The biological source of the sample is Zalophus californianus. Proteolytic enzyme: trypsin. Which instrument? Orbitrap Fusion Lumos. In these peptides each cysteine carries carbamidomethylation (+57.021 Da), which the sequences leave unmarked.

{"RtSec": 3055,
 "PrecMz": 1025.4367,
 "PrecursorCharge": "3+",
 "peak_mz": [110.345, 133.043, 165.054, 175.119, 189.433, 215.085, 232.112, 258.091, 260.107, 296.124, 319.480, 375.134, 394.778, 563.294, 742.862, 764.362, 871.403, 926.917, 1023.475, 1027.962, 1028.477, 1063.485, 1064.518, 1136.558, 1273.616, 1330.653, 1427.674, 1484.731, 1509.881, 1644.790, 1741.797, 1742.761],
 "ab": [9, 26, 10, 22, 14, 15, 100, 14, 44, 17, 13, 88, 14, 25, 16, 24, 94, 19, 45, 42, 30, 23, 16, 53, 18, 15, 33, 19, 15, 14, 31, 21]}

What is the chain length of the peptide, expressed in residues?
It contains 28 residues.

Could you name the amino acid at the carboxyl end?
R, arginine.

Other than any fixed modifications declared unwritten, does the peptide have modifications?
No, none to report.

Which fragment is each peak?
175.119 = y1 +R; 563.294 = y5; 764.362 = y7 +NS; 1023.475 = y9 +CV; 1136.558 = y10 +L; 1273.616 = y11 +H; 1330.653 = y12 +G; 1427.674 = y13 +P; 1484.731 = y14 +G; 742.862 = y14^2+; 1741.797 = y16 +PC; 871.403 = y16^2+; 1027.962 = y19^2+ +PSE; 1063.485 = y20^2+ +A; 260.107 = b2 +CV; 375.134 = b3 +D; 926.917 = y17-H2O^2+; 133.043 = a1; 232.112 = a2; 258.091 = int PC

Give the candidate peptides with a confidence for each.
CVDVDECAAPSEPCGPGHLCVNSPGSFR
ID confidence: firm, 99%
Could also be: none found

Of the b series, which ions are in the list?
b2 and b3.

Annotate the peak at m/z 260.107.
The ion b2 gives the peak at m/z 260.107; it corresponds to the first 2 residues (CV), charge 1+.